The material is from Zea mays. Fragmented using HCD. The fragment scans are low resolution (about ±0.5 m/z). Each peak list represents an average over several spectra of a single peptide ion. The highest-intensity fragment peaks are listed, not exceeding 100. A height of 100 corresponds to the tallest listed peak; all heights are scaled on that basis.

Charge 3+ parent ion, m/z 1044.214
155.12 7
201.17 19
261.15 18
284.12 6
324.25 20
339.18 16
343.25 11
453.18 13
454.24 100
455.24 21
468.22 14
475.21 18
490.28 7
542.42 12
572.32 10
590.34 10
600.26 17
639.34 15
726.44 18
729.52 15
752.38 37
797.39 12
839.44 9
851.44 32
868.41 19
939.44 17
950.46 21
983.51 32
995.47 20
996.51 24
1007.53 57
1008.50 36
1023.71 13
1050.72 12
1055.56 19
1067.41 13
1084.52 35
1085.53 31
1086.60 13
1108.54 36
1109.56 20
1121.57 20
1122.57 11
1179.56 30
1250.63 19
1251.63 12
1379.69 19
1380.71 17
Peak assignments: 261.15 y3; 475.21 y5; 752.38 y7; 851.44 y8; 950.46 y9; 1007.53 y10; 1108.54 y11; 1179.56 y12; 590.34 y12(2+); 1250.63 y13; 1379.69 y14; 600.26 b6; 1084.52 b11; 572.32 y6-NH3; 1050.72 y22-H2O(2+); 453.18 b5-H2O; 454.24 b5-NH3; 995.47 b10-H2O; 996.51 b10-NH3; 1067.41 b11-NH3; 455.24 b5-NH3 iso1; 1008.50 y10 iso1; 1109.56 y11 iso1; 1251.63 y13 iso1; 1380.71 y14 iso1
Best hit: AQEAAEQATLAPLIGSSIEAATGVVYNITGGK - probable
Chemical formula: C136H224N36O48 | Theoretical neutral mass: 3129.6194 Da | Matched intensity: 65% | Bonds covered: 12 of 31 | Order not fixed by the main ion series: A1-E6, Q7-A11, P12-I18, Y26-N27, I28-T29, G30-K32